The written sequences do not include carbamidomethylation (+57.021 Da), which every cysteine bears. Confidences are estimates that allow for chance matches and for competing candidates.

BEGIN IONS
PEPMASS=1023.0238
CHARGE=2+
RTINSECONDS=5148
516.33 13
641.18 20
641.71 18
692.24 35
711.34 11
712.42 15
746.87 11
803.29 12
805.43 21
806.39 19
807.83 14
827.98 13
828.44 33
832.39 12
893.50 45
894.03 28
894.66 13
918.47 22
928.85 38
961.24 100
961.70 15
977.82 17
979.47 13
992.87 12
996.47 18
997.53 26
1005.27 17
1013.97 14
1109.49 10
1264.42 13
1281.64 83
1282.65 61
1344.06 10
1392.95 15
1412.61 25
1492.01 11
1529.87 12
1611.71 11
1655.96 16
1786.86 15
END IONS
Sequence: SLSLDGQNQALLISGESGAGK, probability 0.90
Error: -5.2 ppm
Intensity explained: 20%
Cleavages seen: 5 of 20
Protein: Myosin-1 (AB1Y20_021645, A0AB34JIV0)
Residues: 268-288
Order not fixed by the main ion series: L2-D5, G6-L11, S14-K21
Fragment ions: {"692.24": "y8", "805.43": "y9", "918.47": "y10", "1529.87": "y16", "979.47": "y20^2+", "516.33": "b5", "996.47": "b10-H2O", "997.53": "b10-NH3", "1109.49": "b11-H2O", "1013.97": "p-H2O^2+"}

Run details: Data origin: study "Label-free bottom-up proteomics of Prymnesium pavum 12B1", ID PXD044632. Sample: Prymnesium parvum. Bottom-up label-free proteomics of the haptophyte alga Prymnesium parvum strain 12B1, aimed at finding tryptic peptides that confirm expression of the putative giant PKZILLA polyketide synthase proteins. One cell pellet was digested and injected three times as technical replicates. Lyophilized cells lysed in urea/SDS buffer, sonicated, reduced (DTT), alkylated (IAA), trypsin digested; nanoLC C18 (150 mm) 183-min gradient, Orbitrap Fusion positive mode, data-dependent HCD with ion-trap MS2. Experimental condition: strain: 12B1; material: lyophilized cell pellet; extract: tryptic peptides (urea/SDS lysate). Proteolytic enzyme: trypsin. MS2 spectra: CID, acquired on Orbitrap Fusion. Fragment m/z values are accurate only to about 0.5.